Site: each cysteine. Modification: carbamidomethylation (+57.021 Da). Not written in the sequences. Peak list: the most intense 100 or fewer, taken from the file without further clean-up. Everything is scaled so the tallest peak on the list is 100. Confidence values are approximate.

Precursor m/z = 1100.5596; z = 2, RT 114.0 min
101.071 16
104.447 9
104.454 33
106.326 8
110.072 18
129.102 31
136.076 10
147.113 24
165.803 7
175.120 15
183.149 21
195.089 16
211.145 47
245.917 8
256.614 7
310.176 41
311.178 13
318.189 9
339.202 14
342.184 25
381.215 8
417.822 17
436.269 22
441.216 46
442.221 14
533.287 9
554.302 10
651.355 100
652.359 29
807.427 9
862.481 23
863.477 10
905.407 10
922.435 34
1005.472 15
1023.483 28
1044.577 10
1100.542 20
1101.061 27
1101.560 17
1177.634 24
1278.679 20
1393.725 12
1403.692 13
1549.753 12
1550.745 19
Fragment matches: y1 at 147.113 | y2 at 310.176 | y3 at 441.216 | y4 at 554.302 | y5 at 651.355 | y10 at 1177.634 | y11 at 1278.679 | y12 at 1393.725 | b4 at 436.269 | b8 at 922.435 | b9 at 1023.483 | b14 at 1549.753 | y1-H2O at 129.102 | b5-NH3 at 533.287 | b8-NH3 at 905.407 | b9-H2O at 1005.472 | b13-H2O at 1403.692 | int PL-CO at 183.149 | int GH at 195.089 | int PL at 211.145 | int QPL at 339.202 | int PLM at 342.184 | imm(Q) at 101.071 | imm(H) at 110.072 | imm(Y) at 136.076 | y2 isotope at 311.178 | y3 isotope at 442.221 | y5 isotope at 652.359 | b14 isotope at 1550.745
Sequences that fit:
  KLGHNEQDTPSLTQPLMYK (confidence 99%)
Mods: none
Chemical formula: C96H154N26O31S
Backbone bonds with an ion: 9 of 18
Protein's organism: Bordetella bronchiseptica
Observed mass: 2199.105 Da
Residues whose order the peaks leave open: K1-H4, N5-Q7, P10-Q14

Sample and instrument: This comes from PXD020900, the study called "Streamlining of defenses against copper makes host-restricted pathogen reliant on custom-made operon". Sample from Bordetella bronchiseptica. Digestion protease: trypsin. Instrument used: Q Exactive.